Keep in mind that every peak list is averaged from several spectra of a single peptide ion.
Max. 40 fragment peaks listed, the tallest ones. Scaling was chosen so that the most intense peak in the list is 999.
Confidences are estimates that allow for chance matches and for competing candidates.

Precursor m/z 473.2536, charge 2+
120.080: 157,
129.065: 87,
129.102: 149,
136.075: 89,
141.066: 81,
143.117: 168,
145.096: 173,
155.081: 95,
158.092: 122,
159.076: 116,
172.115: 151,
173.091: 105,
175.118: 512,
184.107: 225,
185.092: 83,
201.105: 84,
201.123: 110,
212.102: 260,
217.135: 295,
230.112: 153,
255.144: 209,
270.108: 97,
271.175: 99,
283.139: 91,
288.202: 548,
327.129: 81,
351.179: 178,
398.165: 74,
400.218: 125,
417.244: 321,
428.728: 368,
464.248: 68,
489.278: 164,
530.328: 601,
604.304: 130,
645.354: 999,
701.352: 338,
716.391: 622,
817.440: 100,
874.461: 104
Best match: AGTADIEIR [confident, 99%]
Theoretical neutral mass: 944.4927 Da | Share of listed intensity explained: 68% | Bond coverage: 8 of 8 | Source protein: Phosphoheptose isomerase (gmhA, P63224) | Protein positions: 153-161 | Order not shown by the fragments: none
Marked peaks:
ion	m/z
y(5)	645.354
y(6)	716.391
y(4)	530.328
y(2)	288.202
y(1)	175.118
y(8)-H2O^2	428.728
y(3)	417.244
b(3)-H2O	212.102
int TA-CO	145.096
b(3)	230.112
y(3)-NH3	400.218
y(1)-NH3	158.092
int GT	159.076
int TA	173.091
y(8)	874.461
y(7)	817.440
y(2)-NH3	271.175
int TA-H2O	155.081
b(4)-H2O	283.139
b(2)	129.065
int GT-H2O	141.066
b(5)-H2O	398.165
precursor-H2O^2	464.248

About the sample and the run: The sample derives from Escherichia coli. Fragmentation = HCD.